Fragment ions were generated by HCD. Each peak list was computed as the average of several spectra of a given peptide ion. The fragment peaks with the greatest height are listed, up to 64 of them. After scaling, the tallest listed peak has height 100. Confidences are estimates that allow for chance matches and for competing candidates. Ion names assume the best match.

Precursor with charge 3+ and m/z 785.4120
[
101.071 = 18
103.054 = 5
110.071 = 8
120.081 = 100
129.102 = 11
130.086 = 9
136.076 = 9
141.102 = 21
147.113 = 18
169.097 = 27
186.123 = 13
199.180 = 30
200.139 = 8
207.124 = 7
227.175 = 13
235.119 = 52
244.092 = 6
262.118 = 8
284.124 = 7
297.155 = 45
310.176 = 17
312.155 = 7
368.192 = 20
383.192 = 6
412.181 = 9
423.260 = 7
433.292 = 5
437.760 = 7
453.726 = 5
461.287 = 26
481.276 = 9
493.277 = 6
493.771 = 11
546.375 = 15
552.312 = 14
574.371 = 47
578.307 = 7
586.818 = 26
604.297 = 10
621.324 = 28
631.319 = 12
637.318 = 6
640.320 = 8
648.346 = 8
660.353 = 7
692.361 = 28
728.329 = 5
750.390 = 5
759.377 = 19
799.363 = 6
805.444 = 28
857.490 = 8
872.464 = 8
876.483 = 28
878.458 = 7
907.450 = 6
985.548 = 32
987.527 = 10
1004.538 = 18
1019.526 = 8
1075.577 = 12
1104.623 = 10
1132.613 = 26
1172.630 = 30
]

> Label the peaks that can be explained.
y1 +K 147.11; y2 +Y 310.18; y3 +L 423.26; b2 +LL 227.18; b4 +PH 461.29; b5 +I 574.37; b8 +PAD 857.49; b9 +Q 985.55; b9(2+) 493.28; b10 +F 1132.61; y1-H2O 129.10; y1-NH3 130.09; a2 199.18; a4 433.29; a5 546.38; a10 1104.62; PAD internal 284.12; PAQ internal 297.16; PAQA internal 368.19; PADQ internal 412.18; PAQAL internal 481.28; PAQALA internal 552.31; PHIPAD internal 631.32; Q immonium 101.07; H immonium 110.07; F immonium 120.08; Y immonium 136.08

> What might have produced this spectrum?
{"LLPHIPADQFPAQALAC[+15.9949]ELYK": "near certain, 99%"}